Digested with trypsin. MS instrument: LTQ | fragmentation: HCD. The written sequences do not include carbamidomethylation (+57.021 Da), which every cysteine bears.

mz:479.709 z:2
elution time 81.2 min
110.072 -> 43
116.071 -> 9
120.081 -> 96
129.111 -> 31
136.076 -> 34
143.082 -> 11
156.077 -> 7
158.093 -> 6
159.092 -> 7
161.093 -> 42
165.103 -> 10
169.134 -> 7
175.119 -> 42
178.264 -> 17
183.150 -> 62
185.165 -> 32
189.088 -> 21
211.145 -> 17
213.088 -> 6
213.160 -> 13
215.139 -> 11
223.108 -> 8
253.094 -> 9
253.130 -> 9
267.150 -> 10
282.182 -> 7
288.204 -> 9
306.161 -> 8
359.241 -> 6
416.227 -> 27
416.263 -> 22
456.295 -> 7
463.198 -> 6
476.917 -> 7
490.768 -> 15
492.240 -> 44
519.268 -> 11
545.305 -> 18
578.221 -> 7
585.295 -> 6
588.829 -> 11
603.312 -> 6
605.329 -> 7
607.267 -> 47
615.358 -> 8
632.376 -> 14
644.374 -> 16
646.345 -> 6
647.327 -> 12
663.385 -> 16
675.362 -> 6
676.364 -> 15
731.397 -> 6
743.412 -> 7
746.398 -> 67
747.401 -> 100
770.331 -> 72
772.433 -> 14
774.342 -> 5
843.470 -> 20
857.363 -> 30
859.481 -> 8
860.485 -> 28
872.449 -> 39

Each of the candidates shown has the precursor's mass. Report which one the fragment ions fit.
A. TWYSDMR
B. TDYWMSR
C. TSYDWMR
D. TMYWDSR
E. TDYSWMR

Candidate C. Matched b and y ion counts: 3 for A, 2 for B, 7 for C, 2 for D and 4 for E.

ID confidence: 99%
Interpreted peaks:
| m/z | ion |
|---|---|
| 136.076 | immonium Y |
| 158.093 | y1-NH3 |
| 159.092 | immonium W |
| 161.093 | a2 |
| 175.119 | y1 |
| 189.088 | b2 |
| 306.161 | y2 |
| 492.240 | y3 |
| 607.267 | y4 |
| 770.331 | y5 |
| 857.363 | y6 |